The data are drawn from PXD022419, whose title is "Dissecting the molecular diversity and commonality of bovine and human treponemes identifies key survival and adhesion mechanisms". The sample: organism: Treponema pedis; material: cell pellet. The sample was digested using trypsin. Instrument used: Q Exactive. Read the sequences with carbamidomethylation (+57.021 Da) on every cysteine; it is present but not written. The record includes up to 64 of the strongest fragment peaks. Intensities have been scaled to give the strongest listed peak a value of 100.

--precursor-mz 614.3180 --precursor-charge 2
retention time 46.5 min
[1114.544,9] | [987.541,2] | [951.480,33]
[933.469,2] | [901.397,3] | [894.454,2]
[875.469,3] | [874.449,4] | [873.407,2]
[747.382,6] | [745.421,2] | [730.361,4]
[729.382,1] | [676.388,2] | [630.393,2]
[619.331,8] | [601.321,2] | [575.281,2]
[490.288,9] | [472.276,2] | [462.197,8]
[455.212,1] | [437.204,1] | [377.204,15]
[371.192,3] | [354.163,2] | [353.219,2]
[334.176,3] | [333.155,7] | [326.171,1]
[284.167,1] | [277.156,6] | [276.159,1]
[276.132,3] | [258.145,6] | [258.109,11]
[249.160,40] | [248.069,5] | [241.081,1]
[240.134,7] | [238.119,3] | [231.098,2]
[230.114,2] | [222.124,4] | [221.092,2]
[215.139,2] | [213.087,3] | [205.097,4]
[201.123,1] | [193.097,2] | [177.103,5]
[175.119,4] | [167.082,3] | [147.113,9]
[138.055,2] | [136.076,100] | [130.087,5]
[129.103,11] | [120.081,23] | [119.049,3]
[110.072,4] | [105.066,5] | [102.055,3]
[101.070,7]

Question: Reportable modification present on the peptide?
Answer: None.

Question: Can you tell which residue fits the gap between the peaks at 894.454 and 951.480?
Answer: Subtraction gives 57.026, which matches the residue mass of glycine (G) (57.021).

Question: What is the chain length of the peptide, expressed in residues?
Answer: 10 amino acid residues.

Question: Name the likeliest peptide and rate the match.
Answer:
1. IYGFQELTEK | 0.99

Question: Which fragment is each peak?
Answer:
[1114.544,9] y9 | [987.541,2] n/a | [951.480,33] y8
[933.469,2] y8-H2O | [901.397,3] n/a | [894.454,2] y7
[875.469,3] n/a | [874.449,4] n/a | [873.407,2] n/a
[747.382,6] n/a | [745.421,2] n/a | [730.361,4] y6-NH3
[729.382,1] y6-H2O | [676.388,2] n/a | [630.393,2] n/a
[619.331,8] y5 | [601.321,2] y5-H2O | [575.281,2] n/a
[490.288,9] y4 | [472.276,2] y4-H2O | [462.197,8] int GFQE
[455.212,1] n/a | [437.204,1] n/a | [377.204,15] y3
[371.192,3] int QEL | [354.163,2] n/a | [353.219,2] n/a
[334.176,3] b3 | [333.155,7] int GFQ | [326.171,1] n/a
[284.167,1] n/a | [277.156,6] b2 | [276.159,1] y2
[276.132,3] int FQ | [258.145,6] y2-H2O | [258.109,11] int QE
[249.160,40] a2 | [248.069,5] n/a | [241.081,1] n/a
[240.134,7] n/a | [238.119,3] n/a | [231.098,2] int TE
[230.114,2] int QE-CO | [222.124,4] n/a | [221.092,2] int YG
[215.139,2] int LT | [213.087,3] int TE-H2O | [205.097,4] int GF
[201.123,1] n/a | [193.097,2] int YG-CO | [177.103,5] int GF-CO
[175.119,4] n/a | [167.082,3] n/a | [147.113,9] y1
[138.055,2] n/a | [136.076,100] immonium Y | [130.087,5] y1-NH3
[129.103,11] y1-H2O | [120.081,23] immonium F | [119.049,3] n/a
[110.072,4] n/a | [105.066,5] n/a | [102.055,3] immonium E
[101.070,7] immonium Q

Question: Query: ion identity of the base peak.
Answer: The ion immonium Y accounts for m/z 136.076: the immonium ion of tyrosine.